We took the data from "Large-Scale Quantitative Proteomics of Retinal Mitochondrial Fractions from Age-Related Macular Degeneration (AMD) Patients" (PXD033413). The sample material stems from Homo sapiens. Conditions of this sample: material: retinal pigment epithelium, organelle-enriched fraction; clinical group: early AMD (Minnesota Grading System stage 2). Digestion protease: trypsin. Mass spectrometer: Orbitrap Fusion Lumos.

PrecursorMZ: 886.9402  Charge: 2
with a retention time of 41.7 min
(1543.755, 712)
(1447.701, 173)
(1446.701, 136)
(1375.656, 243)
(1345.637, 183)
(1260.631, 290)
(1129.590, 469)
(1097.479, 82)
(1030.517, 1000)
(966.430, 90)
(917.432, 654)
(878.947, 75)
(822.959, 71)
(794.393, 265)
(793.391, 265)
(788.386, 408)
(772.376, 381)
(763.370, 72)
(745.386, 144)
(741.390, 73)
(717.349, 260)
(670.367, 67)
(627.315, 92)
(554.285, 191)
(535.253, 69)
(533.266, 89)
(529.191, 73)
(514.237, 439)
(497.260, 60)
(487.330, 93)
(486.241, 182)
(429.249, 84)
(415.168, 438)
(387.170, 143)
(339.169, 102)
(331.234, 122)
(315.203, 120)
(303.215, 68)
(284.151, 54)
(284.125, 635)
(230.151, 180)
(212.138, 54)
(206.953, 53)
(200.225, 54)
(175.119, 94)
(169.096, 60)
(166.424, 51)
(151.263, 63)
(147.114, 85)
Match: TKPADMVIEAYGHGQR
Estimated probability: 99%
Lower-ranked matches: none in contention
Modified residues: none; Calculated mass: 1771.8676 Da; Precursor error: -1.0 ppm; Share of listed intensity explained: 70%; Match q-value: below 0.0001; Taxon: Homo sapiens; Order not fixed by the main ion series: T1-K2, H13-Q15
What each peak is: y1 (175.119), b2-H2O (212.138), b2 (230.151), internal-PAD (284.125), internal-PADM (415.168), y4 (497.260), internal-PADMV (514.237), y5 (554.285), y6 (717.349), y14-H2O++ (763.370), y14++ (772.376), y7 (788.386), y8 (917.432), y9 (1030.517), y10 (1129.590), y11 (1260.631), y12 (1375.656), y13 (1446.701), y13 iso1 (1447.701), y14 (1543.755)